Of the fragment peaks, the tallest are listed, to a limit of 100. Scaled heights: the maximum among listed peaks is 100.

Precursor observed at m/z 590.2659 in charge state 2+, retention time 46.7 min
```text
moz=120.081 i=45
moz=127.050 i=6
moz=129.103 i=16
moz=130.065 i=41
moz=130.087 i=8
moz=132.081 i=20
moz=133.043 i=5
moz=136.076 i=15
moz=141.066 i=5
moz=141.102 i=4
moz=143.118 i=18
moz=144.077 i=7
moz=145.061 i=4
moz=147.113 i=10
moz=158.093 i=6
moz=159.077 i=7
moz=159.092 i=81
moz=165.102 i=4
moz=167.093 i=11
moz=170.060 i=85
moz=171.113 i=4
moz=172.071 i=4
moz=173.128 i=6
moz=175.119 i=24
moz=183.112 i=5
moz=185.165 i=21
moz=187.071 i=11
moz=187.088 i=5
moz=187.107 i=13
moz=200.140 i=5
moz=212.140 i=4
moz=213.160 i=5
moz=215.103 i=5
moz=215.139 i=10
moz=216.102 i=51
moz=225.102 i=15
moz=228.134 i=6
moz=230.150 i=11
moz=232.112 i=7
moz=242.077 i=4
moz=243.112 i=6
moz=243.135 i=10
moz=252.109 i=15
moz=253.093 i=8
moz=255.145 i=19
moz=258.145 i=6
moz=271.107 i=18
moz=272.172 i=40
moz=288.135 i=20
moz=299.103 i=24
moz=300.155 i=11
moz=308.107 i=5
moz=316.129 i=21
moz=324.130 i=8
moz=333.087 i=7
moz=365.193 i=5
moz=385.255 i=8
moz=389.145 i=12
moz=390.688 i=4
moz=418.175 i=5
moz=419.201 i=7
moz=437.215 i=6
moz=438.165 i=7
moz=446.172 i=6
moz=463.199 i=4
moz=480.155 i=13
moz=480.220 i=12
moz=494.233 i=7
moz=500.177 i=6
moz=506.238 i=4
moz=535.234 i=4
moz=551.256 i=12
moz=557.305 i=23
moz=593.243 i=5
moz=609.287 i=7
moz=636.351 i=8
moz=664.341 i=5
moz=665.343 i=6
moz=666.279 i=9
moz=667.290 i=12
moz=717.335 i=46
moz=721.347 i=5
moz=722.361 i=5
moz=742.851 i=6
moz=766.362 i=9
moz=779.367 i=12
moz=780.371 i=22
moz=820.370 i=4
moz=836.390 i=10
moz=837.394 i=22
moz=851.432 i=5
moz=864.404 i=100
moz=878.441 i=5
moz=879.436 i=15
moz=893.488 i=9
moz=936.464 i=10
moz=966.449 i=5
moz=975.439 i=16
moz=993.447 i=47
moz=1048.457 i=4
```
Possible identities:
- WEFC(cam)D(cam)IPR (90%)
Theoretical neutral mass: 1178.5179 Da | Mass error: -0.5 ppm | Backbone bonds with an ion: 7 of 7 | Residues whose order the peaks leave open: none
Peak assignments: y6 = 864.404 | imm W = 159.092 | y7 = 993.447 | y5 = 717.335 | imm F = 120.081 | y2 = 272.172 | y1 = 175.119 | y4 = 557.305 | b2 = 316.129 | a2 = 288.135 | y2-NH3 = 255.145 | y7-H2O = 975.439 | int. FC(cam)D(cam) = 480.155 | y3 = 385.255 | int. C(cam)D(cam)I = 446.172 | y1-NH3 = 158.093 | imm C(cam) = 133.043 | int. FC(cam)D(cam)I = 593.243 | b3 = 463.199

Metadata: The sample was digested using trypsin. Fragmentation was carried out by HCD, with Q Exactive HF as the instrument.